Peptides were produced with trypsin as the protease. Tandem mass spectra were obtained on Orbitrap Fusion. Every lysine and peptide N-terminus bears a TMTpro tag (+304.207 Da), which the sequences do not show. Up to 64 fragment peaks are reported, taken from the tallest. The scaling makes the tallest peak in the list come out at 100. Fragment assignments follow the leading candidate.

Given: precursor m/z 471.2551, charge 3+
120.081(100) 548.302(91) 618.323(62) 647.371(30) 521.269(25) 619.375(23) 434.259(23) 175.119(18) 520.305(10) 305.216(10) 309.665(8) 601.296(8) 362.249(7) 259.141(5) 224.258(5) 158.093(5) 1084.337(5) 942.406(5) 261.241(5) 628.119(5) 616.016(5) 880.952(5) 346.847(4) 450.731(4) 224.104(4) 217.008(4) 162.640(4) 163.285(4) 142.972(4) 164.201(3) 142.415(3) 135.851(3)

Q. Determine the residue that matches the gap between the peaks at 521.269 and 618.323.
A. The gap comes to 97.054. The residue that fits is proline (P), residue mass 97.053.

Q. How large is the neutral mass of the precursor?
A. Subtract 1.00728 from the m/z and multiply the result by 3: 1410.743 Da.

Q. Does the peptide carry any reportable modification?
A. Modifications to report: none.

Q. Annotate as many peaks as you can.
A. 175.119 -> y1 | 521.269 -> y5 | 618.323 -> y6 | 309.665 -> y6^2+ | 434.259 -> b1 | 548.302 -> b2 | 647.371 -> b3 | 158.093 -> y1-NH3 | 259.141 -> y2-NH3 | 601.296 -> y6-NH3 | 520.305 -> a2 | 619.375 -> a3 | 120.081 -> Imm-F | 305.216 -> tag ion

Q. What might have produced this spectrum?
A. ENVFPGSTTR - 0.99